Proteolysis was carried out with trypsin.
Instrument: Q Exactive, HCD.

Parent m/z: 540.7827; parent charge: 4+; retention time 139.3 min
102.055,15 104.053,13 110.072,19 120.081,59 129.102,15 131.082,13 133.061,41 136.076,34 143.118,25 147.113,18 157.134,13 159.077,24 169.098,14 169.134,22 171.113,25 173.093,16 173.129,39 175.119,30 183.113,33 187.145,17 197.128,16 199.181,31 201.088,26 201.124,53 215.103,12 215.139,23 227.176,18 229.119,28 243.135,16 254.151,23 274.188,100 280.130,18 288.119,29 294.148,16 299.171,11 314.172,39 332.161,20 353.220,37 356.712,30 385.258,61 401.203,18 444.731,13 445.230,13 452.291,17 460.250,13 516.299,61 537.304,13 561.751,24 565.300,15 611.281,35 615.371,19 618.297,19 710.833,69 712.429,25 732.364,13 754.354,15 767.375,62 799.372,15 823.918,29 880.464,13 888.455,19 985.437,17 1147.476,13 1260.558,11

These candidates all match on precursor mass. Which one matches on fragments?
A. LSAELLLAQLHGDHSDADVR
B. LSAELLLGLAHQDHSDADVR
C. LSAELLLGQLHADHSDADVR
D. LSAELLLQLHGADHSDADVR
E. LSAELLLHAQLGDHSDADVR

Choice C, LSAELLLGQLHADHSDADVR.

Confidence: 0.99
Ion assignments:
imm E 102.055
imm H 110.072
a2 173.129
y1 175.119
b2-H2O 183.113
b2 201.124
b3-H2O 254.151
y2 274.188
int. SAE 288.119
int. LGQ 299.171
int. AEL 314.172
b4 401.203
y4 460.250
y10++ 561.751
y11++ 618.297
y13++ 710.833
y14++ 767.375
y7 799.372
y15++ 823.918
y16++ 880.464
y9 985.437